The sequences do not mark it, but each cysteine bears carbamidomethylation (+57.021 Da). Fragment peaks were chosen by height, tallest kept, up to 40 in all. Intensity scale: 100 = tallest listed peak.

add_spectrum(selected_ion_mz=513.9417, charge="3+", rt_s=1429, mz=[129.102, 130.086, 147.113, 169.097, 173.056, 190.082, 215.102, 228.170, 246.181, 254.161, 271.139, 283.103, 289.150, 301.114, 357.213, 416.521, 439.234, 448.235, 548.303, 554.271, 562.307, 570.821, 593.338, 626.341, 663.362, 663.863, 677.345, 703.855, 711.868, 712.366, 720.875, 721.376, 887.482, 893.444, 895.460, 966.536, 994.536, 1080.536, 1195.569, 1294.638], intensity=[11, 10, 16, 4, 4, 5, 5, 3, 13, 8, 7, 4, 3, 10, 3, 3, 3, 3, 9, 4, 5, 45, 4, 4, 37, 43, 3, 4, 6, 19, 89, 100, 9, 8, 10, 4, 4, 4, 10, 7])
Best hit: VN(deam)GQPRPLESSQVK
Confidence: 98%
Modifications: deamidation on N2 | Monoisotopic mass: 1538.8053 Da | Intensity explained: 85% | Protein: Protein TFG (TFG, Q92734) | Residues: 90-103 | Taxon: Homo sapiens | Neutral mass: 1538.803 Da
What each peak is: 129.102 (y1-H2O+); 130.086 (y1-NH3+); 147.113 (y1+); 173.056 (internal N(deam)G); 215.102 (b2+); 228.170 (y2-H2O+); 246.181 (y2+); 254.161 (internal PR); 301.114 (internal N(deam)GQ); 357.213 (y3-NH3+); 548.303 (y5+); 562.307 (y10-NH3++); 570.821 (y10++); 593.338 (internal PRPLE); 626.341 (y11-NH3++); 663.362 (y12++); 663.863 (y12++ iso1); 677.345 (y6+); 711.868 (y13-H2O++); 712.366 (y13-NH3++); 720.875 (y13++); 721.376 (y13++ iso1); 887.482 (y8+); 1294.638 (b12+)

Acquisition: Derived from Homo sapiens. Peptide fragmentation: HCD.